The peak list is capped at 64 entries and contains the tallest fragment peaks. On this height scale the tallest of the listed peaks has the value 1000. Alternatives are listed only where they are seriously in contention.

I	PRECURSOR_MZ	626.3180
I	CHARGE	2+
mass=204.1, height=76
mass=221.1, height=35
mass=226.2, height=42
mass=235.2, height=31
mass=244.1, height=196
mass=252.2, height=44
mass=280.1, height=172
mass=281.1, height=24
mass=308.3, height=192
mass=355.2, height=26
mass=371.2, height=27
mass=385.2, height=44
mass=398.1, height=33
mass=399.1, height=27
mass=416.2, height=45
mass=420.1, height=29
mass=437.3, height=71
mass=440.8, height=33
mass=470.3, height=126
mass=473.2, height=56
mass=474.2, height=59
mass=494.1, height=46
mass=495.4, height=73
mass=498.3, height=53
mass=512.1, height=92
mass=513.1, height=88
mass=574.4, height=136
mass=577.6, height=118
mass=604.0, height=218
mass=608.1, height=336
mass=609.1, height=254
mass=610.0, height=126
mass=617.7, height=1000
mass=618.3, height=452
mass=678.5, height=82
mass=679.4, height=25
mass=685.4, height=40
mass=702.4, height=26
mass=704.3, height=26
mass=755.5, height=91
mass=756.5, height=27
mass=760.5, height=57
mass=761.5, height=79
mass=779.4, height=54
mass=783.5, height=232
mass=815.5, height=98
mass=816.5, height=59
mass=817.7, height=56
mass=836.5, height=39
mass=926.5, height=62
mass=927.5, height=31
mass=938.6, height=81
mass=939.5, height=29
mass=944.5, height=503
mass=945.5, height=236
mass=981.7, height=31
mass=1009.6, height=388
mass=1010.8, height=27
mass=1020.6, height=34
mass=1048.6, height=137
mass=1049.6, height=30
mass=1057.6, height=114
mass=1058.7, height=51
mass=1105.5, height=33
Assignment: H(cam)IELQTGPDGK (likely); (cam)-HIELQTGPDGK (unlikely)
The site of the modification is ambiguous.
Source protein: Multifunctional protein URA2 (URA2, P07259)
Protein positions: 215-225
Observed mass: 1250.621 Da
Interpreted peaks (best match):
- 204.1: y2
- 308.3: b2
- 416.2: y4
- 437.3: b3
- 473.2: y5
- 574.4: y6
- 617.7: precursor-18^2
- 678.5: b5
- 679.4: b5 iso1
- 685.4: y7-17
- 702.4: y7
- 761.5: b6-18
- 779.4: b6
- 815.5: y8
- 816.5: y8 iso1
- 836.5: b7
- 926.5: y9-18
- 944.5: y9
- 945.5: y9 iso1
- 1020.6: a9
- 1048.6: b9
- 1049.6: b9 iso1
- 1057.6: y10
- 1058.7: y10 iso1
- 1105.5: b10

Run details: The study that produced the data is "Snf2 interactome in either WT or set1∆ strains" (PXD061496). The material is from Saccharomyces cerevisiae. Experimental condition: material: Snf2-GFP affinity purification; extract: GFP nanobody pull-down, in-gel trypsin digest. Proteolytic enzyme: trypsin. Mass spectrometer used: Orbitrap Fusion. Low-resolution MS/MS; allow 0.5 m/z on fragment masses.